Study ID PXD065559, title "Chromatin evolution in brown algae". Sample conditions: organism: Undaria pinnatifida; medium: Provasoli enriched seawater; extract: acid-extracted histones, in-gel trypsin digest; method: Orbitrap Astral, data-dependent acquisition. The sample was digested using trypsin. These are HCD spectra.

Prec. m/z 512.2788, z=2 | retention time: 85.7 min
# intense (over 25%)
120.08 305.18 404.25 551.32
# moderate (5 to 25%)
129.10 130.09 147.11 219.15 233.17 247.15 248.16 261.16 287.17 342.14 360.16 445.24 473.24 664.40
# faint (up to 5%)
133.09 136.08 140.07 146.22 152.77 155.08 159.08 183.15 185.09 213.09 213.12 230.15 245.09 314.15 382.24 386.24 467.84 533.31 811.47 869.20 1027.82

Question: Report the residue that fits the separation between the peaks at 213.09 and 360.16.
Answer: It works out to 147.07, which fits phenylalanine (F) (residue mass 147.07).

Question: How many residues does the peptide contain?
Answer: 9 residues.

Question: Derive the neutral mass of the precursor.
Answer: 1022.543 Da, which is the difference m/z − 1.00728 multiplied by 2.

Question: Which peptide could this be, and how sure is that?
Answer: (pyro)-QTFLFVGTK
Assignment confidence: secure, 99%

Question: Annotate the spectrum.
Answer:
y1 147.11
y2 248.16
y3 305.18
y4 404.25
y5 551.32
y6 664.40
y7 811.47
b2 213.09
b3 360.16
b4 473.24
y1-H2O 129.10
y1-NH3 130.09
y2-H2O 230.15
y3-H2O 287.17
y4-H2O 386.24
y5-H2O 533.31
b3-H2O 342.14
a2 185.09
a4 445.24
internal GT 159.08
internal FV-CO 219.15
internal FL-CO 233.17
internal FV 247.15
internal FL 261.16
imm. F 120.08

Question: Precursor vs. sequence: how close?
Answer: The error is -0.6 ppm relative to the theoretical m/z of 512.2791.

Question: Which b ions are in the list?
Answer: b2, b3 and b4.

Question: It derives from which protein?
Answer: Small ribosomal subunit protein uS2c (rps2, A0A0R6LUK0, Undaria pinnatifida), residues 65 to 73 (not unique: other genes encoding it, 1).

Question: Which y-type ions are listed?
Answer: y1, y2, y3, y4, y5, y6 and y7.